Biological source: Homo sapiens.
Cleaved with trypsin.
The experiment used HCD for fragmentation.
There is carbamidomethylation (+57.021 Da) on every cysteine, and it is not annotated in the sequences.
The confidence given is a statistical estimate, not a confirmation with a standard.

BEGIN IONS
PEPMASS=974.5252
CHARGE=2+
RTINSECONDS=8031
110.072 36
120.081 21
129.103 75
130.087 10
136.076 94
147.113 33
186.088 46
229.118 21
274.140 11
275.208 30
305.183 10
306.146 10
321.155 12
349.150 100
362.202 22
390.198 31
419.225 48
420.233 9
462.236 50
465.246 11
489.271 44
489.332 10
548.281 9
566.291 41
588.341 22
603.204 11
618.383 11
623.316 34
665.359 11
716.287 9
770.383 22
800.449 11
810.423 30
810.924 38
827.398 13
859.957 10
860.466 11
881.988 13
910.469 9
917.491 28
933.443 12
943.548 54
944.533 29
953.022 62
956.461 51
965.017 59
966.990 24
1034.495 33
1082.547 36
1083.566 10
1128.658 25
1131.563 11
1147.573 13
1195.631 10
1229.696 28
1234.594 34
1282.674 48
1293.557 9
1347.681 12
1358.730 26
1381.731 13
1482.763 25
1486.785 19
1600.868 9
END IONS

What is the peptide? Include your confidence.
(+43.01)-AAYLQETGKPLDETLKK
Match confidence: 99%

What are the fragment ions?
129.103  y1-H2O
130.087  y1-NH3
136.076  imm. Y
147.113  y1
186.088  b2
275.208  y2
321.155  a3
349.150  b3
462.236  b4
489.332  y4
618.383  y5
800.449  y14^2
881.988  y15^2
917.491  y16^2
943.548  y8
1128.658  y10
1229.696  y11
1358.730  y12
1486.785  y13

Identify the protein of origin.
Annexin A1 (ANXA1, P04083), residues 82 to 98.

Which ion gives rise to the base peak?
The peak at m/z 349.150 belongs to b3, i.e. the first 3 residues (AAY), charge 1+.

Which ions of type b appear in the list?
b2, b3 and b4.

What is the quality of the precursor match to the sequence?
The calculated m/z comes out at 974.5229, for an error of +2.3 ppm.